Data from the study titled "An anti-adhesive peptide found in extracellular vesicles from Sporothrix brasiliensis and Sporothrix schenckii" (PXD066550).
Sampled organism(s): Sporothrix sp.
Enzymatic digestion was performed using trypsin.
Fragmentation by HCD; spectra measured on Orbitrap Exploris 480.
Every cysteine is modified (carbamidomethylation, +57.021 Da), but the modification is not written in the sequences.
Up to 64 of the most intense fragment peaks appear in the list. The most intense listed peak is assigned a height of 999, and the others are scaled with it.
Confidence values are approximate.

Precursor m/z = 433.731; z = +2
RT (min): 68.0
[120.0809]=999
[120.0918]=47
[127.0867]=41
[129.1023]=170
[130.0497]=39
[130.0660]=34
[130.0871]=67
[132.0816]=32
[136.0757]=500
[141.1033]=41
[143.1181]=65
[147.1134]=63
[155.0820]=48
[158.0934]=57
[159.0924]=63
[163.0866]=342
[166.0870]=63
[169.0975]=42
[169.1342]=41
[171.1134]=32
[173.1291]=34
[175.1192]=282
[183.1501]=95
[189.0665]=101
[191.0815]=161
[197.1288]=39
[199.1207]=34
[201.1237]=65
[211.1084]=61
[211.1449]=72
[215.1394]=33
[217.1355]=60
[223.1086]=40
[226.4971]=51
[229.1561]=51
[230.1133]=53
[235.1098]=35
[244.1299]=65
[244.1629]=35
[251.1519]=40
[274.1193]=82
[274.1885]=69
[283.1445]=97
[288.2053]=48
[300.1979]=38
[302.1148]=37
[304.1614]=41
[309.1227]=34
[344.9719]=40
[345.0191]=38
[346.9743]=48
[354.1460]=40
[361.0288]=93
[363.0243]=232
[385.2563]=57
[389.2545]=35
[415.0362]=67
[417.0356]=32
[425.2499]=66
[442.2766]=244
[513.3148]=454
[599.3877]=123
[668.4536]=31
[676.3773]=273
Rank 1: (carb)-FYAGPIR - high, 90%
Modifications: carbamylation on the N-terminus; Chemical formula: C41H59N11O10; Theoretical neutral mass: 865.4446 Da; Explained intensity: 59%; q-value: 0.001; Protein: N19m, NADH-ubiquinone oxidoreductase 9.5 kDa subunit (N19M, A0ABP0DZY2); Residues the ladder does not order: none
Ions assigned: 120.0809 [Imm-F], 127.0867 [internal GP-CO], 136.0757 [Imm-Y], 155.0820 [internal GP], 158.0934 [y1-NH3], 163.0866 [a1], 175.1192 [y1], 183.1501 [internal PI-CO], 191.0815 [b1], 211.1449 [internal PI], 235.1098 [internal YA], 288.2053 [y2], 354.1460 [b2], 385.2563 [y3], 425.2499 [y4-NH3], 442.2766 [y4], 513.3148 [y5], 676.3773 [y6]